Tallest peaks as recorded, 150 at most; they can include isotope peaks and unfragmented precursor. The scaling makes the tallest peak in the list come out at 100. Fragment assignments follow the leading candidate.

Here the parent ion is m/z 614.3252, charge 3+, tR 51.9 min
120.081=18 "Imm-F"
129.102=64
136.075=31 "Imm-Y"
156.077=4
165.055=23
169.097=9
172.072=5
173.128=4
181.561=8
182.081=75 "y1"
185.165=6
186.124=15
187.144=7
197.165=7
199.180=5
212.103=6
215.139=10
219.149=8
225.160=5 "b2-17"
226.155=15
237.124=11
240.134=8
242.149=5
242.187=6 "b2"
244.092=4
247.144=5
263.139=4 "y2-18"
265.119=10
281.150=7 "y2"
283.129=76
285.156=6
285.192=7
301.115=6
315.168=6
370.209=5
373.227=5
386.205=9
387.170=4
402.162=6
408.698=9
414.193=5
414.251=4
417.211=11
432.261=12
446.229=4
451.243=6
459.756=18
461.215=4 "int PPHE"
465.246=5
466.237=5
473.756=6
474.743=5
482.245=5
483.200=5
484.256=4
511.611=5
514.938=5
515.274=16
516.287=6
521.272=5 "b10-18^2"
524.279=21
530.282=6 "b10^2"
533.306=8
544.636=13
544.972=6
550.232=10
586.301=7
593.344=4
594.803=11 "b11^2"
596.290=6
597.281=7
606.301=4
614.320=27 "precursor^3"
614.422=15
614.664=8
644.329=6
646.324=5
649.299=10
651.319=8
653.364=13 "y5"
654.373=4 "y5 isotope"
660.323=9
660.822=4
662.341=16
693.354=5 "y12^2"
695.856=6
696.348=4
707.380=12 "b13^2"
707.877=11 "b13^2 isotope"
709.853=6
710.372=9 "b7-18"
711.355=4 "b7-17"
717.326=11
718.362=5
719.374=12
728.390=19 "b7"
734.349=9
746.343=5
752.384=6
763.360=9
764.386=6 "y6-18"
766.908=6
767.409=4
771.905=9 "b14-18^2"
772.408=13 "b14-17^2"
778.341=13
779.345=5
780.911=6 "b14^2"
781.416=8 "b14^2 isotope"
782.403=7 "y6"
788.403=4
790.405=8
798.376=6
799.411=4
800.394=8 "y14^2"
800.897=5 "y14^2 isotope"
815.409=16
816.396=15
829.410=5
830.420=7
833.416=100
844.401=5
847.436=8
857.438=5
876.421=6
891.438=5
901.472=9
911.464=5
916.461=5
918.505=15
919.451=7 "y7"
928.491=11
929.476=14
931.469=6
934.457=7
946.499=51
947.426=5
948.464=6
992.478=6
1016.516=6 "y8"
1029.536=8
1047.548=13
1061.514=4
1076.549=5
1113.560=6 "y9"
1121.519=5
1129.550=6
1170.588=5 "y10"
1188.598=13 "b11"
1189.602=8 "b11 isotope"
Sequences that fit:
1. KLVDQSGPPHEPKFVY	very high, 99%
Modifications: none; Calculated monoisotopic mass: 1839.9519 Da; Intensity explained: 25%; Cleavages seen: 11 of 15; Source protein: Double-stranded RNA-specific adenosine deaminase (ADAR, P55265); Residues: 745-760; Organism: Homo sapiens; Precursor neutral mass: 1839.954 Da
Apparently also in the isolation window: VGKFTEGNITY, charge 2, m/z 614.81; its peaks: y2 283.129, b3 285.192, b4 432.261, b5 533.306, b7 719.374, b8 833.416, b9 946.499, b10 1047.548, y10 1129.550

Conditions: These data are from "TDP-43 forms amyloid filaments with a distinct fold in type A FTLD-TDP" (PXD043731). The sample derives from Homo sapiens. The proteins underwent chymotrypsin digestion. Spectra were acquired by HCD fragmentation; the instrument was Orbitrap Eclipse.